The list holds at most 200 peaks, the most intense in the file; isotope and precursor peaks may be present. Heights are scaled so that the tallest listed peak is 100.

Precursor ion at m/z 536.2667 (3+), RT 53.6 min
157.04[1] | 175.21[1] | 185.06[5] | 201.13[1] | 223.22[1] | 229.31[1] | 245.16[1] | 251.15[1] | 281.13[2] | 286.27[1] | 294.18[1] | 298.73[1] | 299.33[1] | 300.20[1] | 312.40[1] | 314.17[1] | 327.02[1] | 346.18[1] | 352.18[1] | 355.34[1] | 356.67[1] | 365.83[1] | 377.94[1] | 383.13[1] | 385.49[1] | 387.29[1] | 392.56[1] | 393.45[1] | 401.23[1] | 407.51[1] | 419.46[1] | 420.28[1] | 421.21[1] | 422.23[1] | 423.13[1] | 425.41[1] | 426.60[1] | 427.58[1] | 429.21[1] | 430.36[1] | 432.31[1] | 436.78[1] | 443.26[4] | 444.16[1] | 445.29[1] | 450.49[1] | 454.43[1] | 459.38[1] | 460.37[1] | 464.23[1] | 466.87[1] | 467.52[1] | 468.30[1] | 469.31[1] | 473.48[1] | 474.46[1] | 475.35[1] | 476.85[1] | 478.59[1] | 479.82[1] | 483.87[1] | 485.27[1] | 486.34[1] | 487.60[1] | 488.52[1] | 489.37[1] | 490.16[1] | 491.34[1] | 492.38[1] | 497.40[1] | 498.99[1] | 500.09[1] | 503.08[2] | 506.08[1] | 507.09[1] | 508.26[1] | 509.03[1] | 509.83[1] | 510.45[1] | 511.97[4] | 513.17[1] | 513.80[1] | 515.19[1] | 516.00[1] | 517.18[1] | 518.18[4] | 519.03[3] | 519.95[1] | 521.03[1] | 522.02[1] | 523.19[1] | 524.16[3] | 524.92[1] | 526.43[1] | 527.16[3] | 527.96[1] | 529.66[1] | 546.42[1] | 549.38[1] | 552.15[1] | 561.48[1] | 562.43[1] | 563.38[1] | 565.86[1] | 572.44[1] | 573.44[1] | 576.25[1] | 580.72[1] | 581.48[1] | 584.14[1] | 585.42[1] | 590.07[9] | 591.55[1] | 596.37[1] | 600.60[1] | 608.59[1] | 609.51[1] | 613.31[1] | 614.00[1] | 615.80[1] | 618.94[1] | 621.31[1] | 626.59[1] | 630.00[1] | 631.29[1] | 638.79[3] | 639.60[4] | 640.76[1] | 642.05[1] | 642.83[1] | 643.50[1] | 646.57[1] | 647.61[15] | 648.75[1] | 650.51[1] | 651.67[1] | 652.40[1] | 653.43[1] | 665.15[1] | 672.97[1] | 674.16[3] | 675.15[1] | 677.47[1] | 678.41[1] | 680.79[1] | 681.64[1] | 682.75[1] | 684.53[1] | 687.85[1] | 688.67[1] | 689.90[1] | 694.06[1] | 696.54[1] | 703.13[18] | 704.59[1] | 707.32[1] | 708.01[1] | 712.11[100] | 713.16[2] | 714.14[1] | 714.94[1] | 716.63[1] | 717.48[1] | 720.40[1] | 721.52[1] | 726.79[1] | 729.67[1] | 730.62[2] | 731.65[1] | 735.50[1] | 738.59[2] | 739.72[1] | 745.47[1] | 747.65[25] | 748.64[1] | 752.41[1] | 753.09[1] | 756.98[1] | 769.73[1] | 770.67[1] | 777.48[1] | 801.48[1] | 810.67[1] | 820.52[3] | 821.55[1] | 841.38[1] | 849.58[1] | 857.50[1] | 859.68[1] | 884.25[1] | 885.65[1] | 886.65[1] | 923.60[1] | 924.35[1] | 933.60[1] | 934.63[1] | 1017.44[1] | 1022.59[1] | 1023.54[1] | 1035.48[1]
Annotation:
b2	185.06
y8(2+)	511.97
b10(2+)	518.18
y10(2+)	590.07
y11(2+)	647.61
y12-H2O(2+) or y12-NH3(2+)	703.13
y12(2+)	712.11
y13-H2O(2+)	738.59
y13(2+)	747.65
Proposed peptide: LAEDGVYEGTLFHR
Estimated confidence: firm, 99%
Close rivals: nothing close
Modified residues: none
Molecular formula: C72H107N19O23
Monoisotopic mass: 1605.7787 Da
Explained intensity: 60%
Backbone bonds with an ion: 6 of 13
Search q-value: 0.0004
Precursor neutral mass: 1605.778 Da
Order taken from the database: G5-V6, Y7-T10, L11-R14

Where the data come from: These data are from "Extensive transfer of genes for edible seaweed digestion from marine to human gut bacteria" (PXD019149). The sample was prepared from Bacteroides thetaiotaomicron. Sample conditions: strain: 3731. Peptides were generated by digestion with trypsin. Mass spectrometer: LTQ Orbitrap Classic. Fragmentation method: CID. Fragments were measured at unit resolution, so match them within 0.5 m/z.